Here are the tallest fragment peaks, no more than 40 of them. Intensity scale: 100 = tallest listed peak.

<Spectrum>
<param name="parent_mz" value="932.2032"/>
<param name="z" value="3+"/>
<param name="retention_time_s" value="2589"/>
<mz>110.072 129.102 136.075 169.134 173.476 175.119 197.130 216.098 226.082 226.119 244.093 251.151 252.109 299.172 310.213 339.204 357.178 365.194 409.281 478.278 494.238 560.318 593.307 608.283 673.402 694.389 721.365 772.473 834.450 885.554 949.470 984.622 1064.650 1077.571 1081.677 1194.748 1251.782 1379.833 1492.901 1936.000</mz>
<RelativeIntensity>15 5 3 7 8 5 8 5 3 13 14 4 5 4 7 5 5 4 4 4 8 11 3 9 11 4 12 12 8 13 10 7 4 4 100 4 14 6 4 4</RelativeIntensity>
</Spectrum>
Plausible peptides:
  NELHNLLDKPQLQGIPVLVLGNK(hib)R | 90%
Mass error: +0.5 ppm
Cleavages seen: 18 of 23
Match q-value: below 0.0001
Peak labels: Imm-H (110.072) | int. PV-CO (169.134) | y1 (175.119) | int. PV (197.130) | a2 (216.098) | b2-H2O (226.082) | int. PQ (226.119) | b2 (244.093) | int. LH (251.151) | int. HN (252.109) | int. LQG (299.172) | int. IPV (310.213) | int. PQL (339.204) | b3 (357.178) | int. LHN (365.194) | int. PVLV (409.281) | int. LHNL (478.278) | b4 (494.238) | y4 (560.318) | b5 (608.283) | y5 (673.402) | b6 (721.365) | y6 (772.473) | b7 (834.450) | y7 (885.554) | b8 (949.470) | y8 (984.622) | y9-NH3 (1064.650) | b9 (1077.571) | y9 (1081.677) | y10 (1194.748) | y11 (1251.782) | y12 (1379.833)

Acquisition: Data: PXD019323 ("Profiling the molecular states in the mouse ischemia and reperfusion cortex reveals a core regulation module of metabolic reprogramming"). organism=Mus musculus. The protease used was trypsin. The mass spectrometer used was Q Exactive Plus, with HCD as the fragmentation method.